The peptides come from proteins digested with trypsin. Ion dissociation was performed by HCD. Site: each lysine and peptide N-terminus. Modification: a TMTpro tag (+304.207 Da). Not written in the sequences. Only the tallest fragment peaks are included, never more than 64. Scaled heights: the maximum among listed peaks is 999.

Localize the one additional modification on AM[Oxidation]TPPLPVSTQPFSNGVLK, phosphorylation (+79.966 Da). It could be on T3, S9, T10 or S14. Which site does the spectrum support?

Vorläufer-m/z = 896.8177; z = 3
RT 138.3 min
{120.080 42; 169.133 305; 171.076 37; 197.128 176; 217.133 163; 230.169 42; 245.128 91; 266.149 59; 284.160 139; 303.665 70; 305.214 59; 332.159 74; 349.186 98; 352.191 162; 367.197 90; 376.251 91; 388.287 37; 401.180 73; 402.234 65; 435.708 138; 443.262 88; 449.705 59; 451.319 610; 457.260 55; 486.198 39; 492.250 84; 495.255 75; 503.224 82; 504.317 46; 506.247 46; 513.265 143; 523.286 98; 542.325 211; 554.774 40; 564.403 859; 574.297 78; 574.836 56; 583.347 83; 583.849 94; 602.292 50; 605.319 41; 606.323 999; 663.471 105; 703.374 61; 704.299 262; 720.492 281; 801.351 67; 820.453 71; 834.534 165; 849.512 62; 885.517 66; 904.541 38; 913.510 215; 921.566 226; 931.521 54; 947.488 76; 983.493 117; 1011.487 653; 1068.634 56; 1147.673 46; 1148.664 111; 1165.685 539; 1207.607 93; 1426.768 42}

The site is T3: AM[Oxidation]T[Phospho]PPLPVSTQPFSNGVLK. The ion evidence from b3 at 704.299, b6 at 1011.487 and b8 at 1207.607 matches a modified T3 and not a modification on S9. b3 at 704.299, b6 at 1011.487 and b8 at 1207.607 can be matched with the modification on T3, but not with it on T10. Evidence: b3 at 704.299, b6 at 1011.487 and y8 at 1165.685. Fits T3. Does not fit S14.

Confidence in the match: firm
Peaks accounted for: 120.080: immonium F | 169.133: int PV-CO | 197.128: int PV | 217.133: int PF-CO | 245.128: int PF | 266.149: int PVS-H2O | 284.160: int PVS | 305.214: tag ion | 332.159: int PFS | 376.251: b1 | 451.319: y1 | 503.224: int PFSNG | 504.317: int PPLPV | 513.265: int PVSTQ | 523.286: b2 | 564.403: y2 | 574.836: y8-NH3++ | 583.347: y8++ | 583.849: y8++ iso1 | 602.292: int PFSNGV | 606.323: b3-H3PO4 | 663.471: y3 | 703.374: b4-H3PO4 | 704.299: b3 | 720.492: y4 | 801.351: b4 | 834.534: y5 | 904.541: y6-NH3 | 913.510: b6-H3PO4 | 921.566: y6 | 947.488: b6-CH4SO | 983.493: a6 | 1011.487: b6 | 1068.634: y7 | 1147.673: y8-H2O | 1148.664: y8-NH3 | 1165.685: y8 | 1207.607: b8